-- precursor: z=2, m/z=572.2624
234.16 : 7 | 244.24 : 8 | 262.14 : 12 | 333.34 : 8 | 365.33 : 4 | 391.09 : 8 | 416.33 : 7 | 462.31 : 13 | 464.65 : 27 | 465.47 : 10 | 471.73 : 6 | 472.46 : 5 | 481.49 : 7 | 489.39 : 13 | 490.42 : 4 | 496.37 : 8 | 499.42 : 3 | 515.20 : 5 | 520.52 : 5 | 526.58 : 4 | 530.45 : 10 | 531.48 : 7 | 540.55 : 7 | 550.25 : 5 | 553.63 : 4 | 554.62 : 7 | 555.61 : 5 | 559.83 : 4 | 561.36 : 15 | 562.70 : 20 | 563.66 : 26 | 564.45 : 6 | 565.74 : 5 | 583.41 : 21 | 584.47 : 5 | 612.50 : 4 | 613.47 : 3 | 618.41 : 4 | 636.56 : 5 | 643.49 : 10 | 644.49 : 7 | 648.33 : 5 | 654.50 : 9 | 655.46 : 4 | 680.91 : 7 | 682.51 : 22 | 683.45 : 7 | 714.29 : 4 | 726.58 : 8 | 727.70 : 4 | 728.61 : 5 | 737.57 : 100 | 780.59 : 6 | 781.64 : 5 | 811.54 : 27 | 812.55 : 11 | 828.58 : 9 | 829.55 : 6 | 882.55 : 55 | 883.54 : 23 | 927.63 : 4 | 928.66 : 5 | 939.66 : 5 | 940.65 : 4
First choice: NFAEVSMAM[+15.9949]K (likely, 70%); alternatively NFAEVSM[+15.9949]AMK (long shot, 30%)
Neutral mass: 1142.510 Da
Peaks accounted for (first sequence):
234.16 : 7 [a2] | 244.24 : 8 [b2-H2O] | 262.14 : 12 [b2] | 333.34 : 8 [b3] | 365.33 : 4 [y3] | 391.09 : 8 [?] | 416.33 : 7 [?] | 462.31 : 13 [b4] | 464.65 : 27 [?] | 465.47 : 10 [?] | 471.73 : 6 [?] | 472.46 : 5 [?] | 481.49 : 7 [?] | 489.39 : 13 [?] | 490.42 : 4 [?] | 496.37 : 8 [y4] | 499.42 : 3 [?] | 515.20 : 5 [?] | 520.52 : 5 [?] | 526.58 : 4 [?] | 530.45 : 10 [?] | 531.48 : 7 [?] | 540.55 : 7 [?] | 550.25 : 5 [?] | 553.63 : 4 [?] | 554.62 : 7 [?] | 555.61 : 5 [?] | 559.83 : 4 [?] | 561.36 : 15 [b5] | 562.70 : 20 [?] | 563.66 : 26 [prec-H2O²⁺] | 564.45 : 6 [?] | 565.74 : 5 [?] | 583.41 : 21 [y5] | 584.47 : 5 [y5 iso1] | 612.50 : 4 [?] | 613.47 : 3 [?] | 618.41 : 4 [?] | 636.56 : 5 [?] | 643.49 : 10 [?] | 644.49 : 7 [?] | 648.33 : 5 [?] | 654.50 : 9 [?] | 655.46 : 4 [?] | 680.91 : 7 [?] | 682.51 : 22 [y6] | 683.45 : 7 [y6 iso1] | 714.29 : 4 [?] | 726.58 : 8 [?] | 727.70 : 4 [?] | 728.61 : 5 [?] | 737.57 : 100 [?] | 780.59 : 6 [?] | 781.64 : 5 [?] | 811.54 : 27 [y7] | 812.55 : 11 [y7 iso1] | 828.58 : 9 [?] | 829.55 : 6 [?] | 882.55 : 55 [y8] | 883.54 : 23 [y8 iso1] | 927.63 : 4 [?] | 928.66 : 5 [?] | 939.66 : 5 [?] | 940.65 : 4 [?]

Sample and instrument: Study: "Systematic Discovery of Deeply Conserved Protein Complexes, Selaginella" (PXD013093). Source organism: Selaginella moellendorffii. Sample conditions: run type: fraction series; material: green tissue; extract: native protein extract, size exclusion chromatography; fraction: SEC fraction 26. For digestion, trypsin was used. The instrument in this experiment was Orbitrap Fusion Lumos. Fragments were measured at unit resolution, so match them within 0.5 m/z.